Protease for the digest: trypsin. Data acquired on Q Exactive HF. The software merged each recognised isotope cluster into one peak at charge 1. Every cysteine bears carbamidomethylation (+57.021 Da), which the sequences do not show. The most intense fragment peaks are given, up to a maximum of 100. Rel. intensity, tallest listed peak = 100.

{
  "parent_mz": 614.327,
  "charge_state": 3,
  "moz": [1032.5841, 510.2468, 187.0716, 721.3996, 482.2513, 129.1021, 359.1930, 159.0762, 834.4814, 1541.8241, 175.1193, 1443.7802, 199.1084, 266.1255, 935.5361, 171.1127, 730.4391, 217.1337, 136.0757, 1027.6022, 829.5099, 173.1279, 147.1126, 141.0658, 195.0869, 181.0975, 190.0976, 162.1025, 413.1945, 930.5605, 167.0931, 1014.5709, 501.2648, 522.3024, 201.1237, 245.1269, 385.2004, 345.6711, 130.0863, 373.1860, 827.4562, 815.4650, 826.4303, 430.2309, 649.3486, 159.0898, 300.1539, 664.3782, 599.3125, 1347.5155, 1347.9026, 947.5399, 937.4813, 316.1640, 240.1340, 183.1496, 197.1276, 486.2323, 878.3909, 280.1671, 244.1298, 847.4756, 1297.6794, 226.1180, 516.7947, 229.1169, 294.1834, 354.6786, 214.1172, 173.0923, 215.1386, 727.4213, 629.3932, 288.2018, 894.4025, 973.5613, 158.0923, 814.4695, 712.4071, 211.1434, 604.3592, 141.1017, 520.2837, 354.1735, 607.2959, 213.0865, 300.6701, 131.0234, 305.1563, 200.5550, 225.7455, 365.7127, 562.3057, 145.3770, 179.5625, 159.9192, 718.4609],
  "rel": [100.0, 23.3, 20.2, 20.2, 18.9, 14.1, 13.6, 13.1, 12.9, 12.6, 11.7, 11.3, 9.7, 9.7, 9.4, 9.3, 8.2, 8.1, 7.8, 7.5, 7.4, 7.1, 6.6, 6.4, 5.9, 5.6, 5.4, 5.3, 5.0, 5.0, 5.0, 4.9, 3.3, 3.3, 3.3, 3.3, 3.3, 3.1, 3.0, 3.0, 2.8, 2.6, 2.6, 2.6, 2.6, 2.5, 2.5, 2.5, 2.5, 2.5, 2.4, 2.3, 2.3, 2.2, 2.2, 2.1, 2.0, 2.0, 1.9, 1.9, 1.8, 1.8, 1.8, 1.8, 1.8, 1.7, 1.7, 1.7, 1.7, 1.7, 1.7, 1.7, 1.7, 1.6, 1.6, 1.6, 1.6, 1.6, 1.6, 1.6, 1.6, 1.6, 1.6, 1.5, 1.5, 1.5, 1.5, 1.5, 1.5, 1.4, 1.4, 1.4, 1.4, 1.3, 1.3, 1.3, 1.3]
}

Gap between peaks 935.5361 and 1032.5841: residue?
The gap amounts to 97.0480; the matching residue is proline (P) at residue mass 97.0528.

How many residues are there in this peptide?
18 amino acid residues.

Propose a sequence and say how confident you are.
GELPFAGHPTIGAAAYLR
Est. probability: 99%

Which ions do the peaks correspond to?
136.0757	Imm-Y
158.0923	y1-NH3+
159.0762	a2+
167.0931	internal-GH-CO
171.1127	internal-IG
175.1193	y1+
181.0975	internal-PT-H2O
183.1496	internal-LP-CO
187.0716	b2+
195.0869	internal-GH
197.1276	internal-TI-H2O
199.1084	internal-PT
211.1434	internal-LP
214.1172	internal-AAA
215.1386	internal-TI
217.1337	internal-PF-CO
245.1269	internal-PF
266.1255	internal-AGH
288.2018	y2+
300.1539	b3+
316.1640	internal-PFA
373.1860	internal-PFAG
413.1945	internal-FAGH
510.2468	internal-PFAGH
516.7947	y10++
522.3024	y4+
607.2959	internal-PFAGHP
649.3486	y13++
664.3782	y6+
721.3996	y7+
834.4814	y8+
935.5361	y9+
1014.5709	y10-H2O+
1032.5841	y10+
1541.8241	y15+

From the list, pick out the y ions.
y1, y2, y4, y6, y7, y8, y9, y10, y13 and y15.

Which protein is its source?
Phenazine biosynthesis PhzC/PhzF protein (VDGE_00005, A0A444S1R7), residues 75 to 92; number of other genes with the same peptide: 1.

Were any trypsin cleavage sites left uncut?
Missed sites: 0.

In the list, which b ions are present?
b2 and b3.